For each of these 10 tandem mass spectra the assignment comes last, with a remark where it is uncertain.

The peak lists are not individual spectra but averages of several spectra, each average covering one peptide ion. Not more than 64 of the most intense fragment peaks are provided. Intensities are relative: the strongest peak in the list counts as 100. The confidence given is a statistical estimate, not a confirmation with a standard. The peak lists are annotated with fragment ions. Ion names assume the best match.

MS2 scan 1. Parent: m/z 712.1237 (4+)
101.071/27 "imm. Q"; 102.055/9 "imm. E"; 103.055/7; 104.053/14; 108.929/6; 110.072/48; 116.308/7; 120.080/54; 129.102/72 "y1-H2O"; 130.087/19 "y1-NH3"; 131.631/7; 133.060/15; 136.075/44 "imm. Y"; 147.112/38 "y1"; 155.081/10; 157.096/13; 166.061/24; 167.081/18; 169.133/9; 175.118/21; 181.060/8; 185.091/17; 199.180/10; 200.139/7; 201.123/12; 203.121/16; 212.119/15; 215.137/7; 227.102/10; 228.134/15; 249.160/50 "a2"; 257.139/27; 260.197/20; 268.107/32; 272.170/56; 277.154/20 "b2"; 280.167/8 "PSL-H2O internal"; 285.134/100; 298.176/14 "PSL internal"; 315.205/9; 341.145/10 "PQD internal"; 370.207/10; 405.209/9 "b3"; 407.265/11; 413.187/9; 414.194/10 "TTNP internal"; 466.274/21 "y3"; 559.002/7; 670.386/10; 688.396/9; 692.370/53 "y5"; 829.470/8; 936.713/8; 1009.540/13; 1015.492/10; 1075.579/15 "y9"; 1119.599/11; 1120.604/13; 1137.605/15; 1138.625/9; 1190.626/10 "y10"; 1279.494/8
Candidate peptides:
1) LYQPQDATTNPSLILN(+0.98)AAQIPEYRK, 0.70
2) LYQPQDATTN(+0.98)PSLILNAAQIPEYRK, 0.15
Species: Escherichia coli

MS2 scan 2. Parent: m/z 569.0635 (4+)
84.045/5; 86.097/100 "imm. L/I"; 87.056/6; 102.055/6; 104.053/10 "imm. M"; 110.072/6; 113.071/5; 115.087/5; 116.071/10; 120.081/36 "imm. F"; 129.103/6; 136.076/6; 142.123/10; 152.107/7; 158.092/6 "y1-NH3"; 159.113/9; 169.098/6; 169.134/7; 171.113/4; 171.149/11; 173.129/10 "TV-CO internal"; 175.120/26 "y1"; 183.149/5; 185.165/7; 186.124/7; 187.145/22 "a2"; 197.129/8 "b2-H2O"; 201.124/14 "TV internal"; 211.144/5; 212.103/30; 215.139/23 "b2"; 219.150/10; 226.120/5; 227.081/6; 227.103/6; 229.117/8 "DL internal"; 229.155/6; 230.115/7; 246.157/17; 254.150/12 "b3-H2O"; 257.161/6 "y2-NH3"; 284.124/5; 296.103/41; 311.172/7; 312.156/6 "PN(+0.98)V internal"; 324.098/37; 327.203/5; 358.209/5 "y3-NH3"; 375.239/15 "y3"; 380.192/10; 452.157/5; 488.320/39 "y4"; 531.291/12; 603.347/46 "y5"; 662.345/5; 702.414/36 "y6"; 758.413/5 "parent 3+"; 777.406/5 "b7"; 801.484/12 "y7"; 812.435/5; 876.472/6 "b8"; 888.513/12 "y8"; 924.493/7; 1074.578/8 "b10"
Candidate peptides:
1) LTGMAFRVPTPN(+0.98)VSVVDLTVR, 0.99
Species: Escherichia coli

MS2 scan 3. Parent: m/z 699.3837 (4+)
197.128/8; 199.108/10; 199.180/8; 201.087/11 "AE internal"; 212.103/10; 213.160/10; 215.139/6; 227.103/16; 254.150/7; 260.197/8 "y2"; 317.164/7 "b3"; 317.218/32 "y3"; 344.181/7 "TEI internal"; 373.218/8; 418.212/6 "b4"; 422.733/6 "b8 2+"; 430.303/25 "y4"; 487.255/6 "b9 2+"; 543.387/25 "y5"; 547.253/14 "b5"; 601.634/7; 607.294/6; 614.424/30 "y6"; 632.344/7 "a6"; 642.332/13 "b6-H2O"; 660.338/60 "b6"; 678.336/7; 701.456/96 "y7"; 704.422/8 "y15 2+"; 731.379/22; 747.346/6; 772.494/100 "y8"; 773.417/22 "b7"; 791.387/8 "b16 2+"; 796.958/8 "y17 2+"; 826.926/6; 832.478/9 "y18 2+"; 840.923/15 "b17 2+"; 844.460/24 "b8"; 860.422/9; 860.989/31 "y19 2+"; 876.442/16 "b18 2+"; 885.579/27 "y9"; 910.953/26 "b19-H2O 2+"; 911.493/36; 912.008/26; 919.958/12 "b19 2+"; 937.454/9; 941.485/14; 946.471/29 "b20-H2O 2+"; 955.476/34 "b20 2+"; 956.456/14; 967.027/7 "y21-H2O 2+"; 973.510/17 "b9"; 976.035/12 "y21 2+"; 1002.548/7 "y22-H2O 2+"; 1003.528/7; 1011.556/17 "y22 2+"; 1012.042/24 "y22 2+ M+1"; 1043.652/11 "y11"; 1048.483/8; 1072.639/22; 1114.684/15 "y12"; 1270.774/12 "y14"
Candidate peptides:
1) MGKTEIIAETGAGQHGVASALASALLGLK, 0.99
Species: Escherichia coli

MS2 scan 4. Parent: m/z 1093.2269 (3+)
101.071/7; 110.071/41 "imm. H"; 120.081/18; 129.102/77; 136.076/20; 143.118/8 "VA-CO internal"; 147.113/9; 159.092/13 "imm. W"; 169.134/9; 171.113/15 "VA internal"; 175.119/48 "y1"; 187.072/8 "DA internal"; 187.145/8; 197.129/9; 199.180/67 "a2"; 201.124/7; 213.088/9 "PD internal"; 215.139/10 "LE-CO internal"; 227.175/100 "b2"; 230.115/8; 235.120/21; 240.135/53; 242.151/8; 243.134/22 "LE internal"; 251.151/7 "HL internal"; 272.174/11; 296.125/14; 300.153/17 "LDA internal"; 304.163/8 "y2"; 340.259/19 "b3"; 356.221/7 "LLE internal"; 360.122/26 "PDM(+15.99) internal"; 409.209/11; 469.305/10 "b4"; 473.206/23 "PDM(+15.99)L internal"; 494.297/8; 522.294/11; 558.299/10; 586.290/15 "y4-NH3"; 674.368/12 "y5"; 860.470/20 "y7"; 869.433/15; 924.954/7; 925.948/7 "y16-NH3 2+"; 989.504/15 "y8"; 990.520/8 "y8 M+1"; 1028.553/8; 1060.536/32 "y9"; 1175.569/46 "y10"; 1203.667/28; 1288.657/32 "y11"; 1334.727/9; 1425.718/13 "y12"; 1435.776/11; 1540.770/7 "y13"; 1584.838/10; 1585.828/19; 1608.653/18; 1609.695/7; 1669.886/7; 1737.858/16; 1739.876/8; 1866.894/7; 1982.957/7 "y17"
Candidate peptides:
1) LLLEKPDM(+15.99)LLLDEPTN(+0.98)HLDAESVAWLER, 0.99
Species: Escherichia coli

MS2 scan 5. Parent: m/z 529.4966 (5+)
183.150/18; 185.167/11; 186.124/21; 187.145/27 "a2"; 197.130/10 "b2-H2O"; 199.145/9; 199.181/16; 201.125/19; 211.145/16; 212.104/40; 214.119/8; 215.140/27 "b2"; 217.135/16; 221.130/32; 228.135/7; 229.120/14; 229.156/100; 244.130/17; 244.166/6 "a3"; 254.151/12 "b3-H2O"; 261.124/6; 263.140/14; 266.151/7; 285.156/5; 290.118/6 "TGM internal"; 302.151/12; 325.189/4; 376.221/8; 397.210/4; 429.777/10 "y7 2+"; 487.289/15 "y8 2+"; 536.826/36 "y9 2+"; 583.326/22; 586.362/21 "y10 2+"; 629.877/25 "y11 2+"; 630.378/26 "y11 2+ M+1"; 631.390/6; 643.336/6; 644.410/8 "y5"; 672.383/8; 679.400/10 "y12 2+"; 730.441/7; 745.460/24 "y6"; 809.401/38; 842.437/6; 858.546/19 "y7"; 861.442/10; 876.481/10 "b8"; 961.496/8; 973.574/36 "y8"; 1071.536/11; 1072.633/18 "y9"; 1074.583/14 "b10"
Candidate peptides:
1) LTGMAFRVPTPN(+0.98)VSVVDLTVRLEK, 0.90
Species: Escherichia coli

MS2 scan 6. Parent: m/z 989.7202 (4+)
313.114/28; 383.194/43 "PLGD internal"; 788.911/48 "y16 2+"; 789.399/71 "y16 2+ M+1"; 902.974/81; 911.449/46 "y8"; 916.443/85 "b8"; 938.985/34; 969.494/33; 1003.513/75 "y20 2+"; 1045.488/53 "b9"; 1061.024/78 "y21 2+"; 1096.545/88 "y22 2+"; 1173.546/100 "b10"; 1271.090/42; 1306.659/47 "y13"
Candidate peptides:
1) LPLGDEYQEQLESN(+0.98)FADMANIGGRPGGAITAGC(+57.02)FLSR, 0.90
Species: Escherichia coli

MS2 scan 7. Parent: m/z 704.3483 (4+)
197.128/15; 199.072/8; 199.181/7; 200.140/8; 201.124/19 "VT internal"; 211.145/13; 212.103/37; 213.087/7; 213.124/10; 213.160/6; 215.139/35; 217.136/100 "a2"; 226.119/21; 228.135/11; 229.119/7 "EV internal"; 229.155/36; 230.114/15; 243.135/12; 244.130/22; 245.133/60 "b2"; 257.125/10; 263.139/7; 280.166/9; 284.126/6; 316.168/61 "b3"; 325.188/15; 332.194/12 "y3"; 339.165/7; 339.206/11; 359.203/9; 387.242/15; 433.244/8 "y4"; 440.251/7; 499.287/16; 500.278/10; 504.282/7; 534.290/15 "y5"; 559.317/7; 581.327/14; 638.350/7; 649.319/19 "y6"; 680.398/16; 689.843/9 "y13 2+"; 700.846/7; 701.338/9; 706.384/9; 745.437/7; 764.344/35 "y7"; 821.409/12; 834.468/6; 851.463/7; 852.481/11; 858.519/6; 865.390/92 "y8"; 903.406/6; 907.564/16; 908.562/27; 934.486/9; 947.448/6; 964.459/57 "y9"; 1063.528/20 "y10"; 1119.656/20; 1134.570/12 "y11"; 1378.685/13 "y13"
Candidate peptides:
1) MIAVTTTSGTGSEVTPFAVVTDDTTGQK, 0.90

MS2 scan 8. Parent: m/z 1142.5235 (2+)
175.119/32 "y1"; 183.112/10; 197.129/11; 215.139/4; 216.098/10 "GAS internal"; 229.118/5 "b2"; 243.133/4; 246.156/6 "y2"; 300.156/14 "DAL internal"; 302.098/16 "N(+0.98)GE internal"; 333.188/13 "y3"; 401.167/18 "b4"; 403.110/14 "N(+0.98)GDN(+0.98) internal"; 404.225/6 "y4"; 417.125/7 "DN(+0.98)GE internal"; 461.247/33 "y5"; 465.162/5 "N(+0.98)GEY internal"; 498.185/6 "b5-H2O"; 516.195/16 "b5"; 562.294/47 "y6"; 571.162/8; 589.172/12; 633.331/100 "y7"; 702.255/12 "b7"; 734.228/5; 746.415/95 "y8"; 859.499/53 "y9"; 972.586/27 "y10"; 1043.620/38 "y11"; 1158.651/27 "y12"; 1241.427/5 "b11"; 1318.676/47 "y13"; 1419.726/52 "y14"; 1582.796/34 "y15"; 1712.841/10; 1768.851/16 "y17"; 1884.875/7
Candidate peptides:
1) LN(+0.98)GDN(+0.98)GEYTC(+57.02)DALIIATGASAR, 0.99
Species: Escherichia coli

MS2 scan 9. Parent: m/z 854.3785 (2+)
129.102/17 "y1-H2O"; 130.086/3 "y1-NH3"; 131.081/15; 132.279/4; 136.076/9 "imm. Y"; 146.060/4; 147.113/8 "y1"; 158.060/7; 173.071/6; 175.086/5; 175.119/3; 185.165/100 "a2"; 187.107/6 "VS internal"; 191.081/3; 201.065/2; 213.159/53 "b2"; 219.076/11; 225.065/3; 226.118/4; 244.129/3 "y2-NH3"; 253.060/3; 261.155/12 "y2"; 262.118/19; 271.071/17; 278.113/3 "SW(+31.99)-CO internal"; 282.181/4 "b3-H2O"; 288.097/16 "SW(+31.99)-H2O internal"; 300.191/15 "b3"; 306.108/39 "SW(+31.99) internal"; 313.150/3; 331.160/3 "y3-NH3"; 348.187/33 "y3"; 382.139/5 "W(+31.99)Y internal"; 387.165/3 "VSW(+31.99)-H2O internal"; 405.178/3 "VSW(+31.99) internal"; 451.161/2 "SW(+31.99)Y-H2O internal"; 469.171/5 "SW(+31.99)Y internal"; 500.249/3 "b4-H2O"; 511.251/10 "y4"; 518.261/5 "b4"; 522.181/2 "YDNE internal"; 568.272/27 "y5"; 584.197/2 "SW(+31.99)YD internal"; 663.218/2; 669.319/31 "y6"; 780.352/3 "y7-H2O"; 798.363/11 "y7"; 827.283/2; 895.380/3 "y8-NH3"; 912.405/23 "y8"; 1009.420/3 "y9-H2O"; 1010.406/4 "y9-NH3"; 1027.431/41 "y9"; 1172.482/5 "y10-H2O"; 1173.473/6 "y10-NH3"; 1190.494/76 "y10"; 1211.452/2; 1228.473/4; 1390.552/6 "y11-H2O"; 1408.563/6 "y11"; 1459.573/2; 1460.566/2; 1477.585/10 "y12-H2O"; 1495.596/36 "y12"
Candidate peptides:
1) LVSW(+31.99)YDNETGYSNK, 0.99
Species: Escherichia coli

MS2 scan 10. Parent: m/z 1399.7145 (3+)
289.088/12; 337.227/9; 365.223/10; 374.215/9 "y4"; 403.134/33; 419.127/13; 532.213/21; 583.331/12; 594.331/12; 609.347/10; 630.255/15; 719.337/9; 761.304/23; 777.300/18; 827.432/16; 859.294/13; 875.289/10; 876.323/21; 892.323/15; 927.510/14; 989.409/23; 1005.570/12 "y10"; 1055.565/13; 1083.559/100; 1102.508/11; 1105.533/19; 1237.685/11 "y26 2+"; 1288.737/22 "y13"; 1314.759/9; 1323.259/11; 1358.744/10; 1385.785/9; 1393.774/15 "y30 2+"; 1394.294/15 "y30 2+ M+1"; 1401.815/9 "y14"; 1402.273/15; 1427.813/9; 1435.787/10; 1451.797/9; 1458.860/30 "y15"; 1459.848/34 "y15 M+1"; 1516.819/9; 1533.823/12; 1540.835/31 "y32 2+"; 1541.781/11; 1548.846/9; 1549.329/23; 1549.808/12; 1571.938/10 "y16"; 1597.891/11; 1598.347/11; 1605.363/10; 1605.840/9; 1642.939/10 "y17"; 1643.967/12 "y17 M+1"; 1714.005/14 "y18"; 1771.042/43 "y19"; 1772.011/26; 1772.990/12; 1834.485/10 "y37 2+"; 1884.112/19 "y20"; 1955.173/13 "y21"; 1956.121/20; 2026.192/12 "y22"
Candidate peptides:
1) (+42.01)-MENLN(+0.98)MDLLYMAAAVM(+15.99)MGLAAIGAAIGIGILGGKFLEGAAR, 0.40
2) (+42.01)-MEN(+0.98)LNMDLLYMAAAVMM(+15.99)GLAAIGAAIGIGILGGKFLEGAAR, 0.15
3) (+42.01)-MEN(+0.98)LNMDLLYMAAAVM(+15.99)MGLAAIGAAIGIGILGGKFLEGAAR, 0.15
4) (+42.01)-MEN(+0.98)LNMDLLYM(+15.99)AAAVMMGLAAIGAAIGIGILGGKFLEGAAR, 0.10
5) another sequence or form, 0.20
Species: Escherichia coli

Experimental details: The material is from Escherichia coli. Fragmentation technique: HCD.